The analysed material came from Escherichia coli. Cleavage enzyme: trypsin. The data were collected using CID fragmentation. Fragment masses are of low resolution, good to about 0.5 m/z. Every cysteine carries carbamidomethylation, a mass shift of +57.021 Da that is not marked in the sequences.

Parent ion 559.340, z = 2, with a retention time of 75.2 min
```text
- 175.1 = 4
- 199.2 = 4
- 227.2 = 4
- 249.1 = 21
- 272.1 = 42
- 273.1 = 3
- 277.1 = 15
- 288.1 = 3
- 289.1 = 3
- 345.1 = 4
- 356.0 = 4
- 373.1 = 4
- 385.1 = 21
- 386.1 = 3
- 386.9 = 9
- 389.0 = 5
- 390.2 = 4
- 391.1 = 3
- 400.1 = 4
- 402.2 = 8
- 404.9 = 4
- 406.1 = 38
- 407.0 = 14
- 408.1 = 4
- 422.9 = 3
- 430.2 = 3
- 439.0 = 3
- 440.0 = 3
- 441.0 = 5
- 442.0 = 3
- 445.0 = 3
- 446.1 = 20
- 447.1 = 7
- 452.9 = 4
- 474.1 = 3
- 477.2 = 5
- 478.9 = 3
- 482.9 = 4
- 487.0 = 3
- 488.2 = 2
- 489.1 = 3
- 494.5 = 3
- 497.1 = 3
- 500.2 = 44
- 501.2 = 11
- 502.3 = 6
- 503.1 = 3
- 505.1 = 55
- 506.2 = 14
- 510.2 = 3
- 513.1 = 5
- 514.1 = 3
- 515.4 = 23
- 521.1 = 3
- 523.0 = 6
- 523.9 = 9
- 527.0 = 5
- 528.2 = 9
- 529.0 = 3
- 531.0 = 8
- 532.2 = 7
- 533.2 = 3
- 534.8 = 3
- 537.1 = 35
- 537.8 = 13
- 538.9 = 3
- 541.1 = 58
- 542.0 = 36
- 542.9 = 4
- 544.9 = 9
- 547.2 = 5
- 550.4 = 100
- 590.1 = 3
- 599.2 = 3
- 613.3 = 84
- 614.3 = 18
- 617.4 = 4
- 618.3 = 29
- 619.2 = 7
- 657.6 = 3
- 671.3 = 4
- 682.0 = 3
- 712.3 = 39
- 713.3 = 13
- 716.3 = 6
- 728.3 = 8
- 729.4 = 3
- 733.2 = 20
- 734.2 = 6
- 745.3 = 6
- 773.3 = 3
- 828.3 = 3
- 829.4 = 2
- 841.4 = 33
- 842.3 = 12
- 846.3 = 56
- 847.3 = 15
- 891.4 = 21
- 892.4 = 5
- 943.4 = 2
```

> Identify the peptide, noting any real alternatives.
#1 LIYGLGVINR	very strong

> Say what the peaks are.
175.1 y1, 289.1 y2, 402.2 y3, 728.3 y7, 891.4 y8, 446.1 y8^2, 227.2 b2, 390.2 b3, 617.4 b6, 716.3 b7, 385.1 y3-NH3, 199.2 a2, 550.4 p-H2O^2, 386.1 y3-NH3 M+1, 729.4 y7 M+1, 892.4 y8 M+1

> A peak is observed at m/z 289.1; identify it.
Assignment for m/z 289.1: y2, i.e. the last 2 residues (NR), charge 1+.

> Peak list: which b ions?
b2, b3, b6 and b7.

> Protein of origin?
Mannitol operon repressor (mtlR, P0AF10), residues 95 to 104.

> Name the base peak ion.
Peak m/z 550.4 -> p-H2O^2: the whole peptide after loss of water.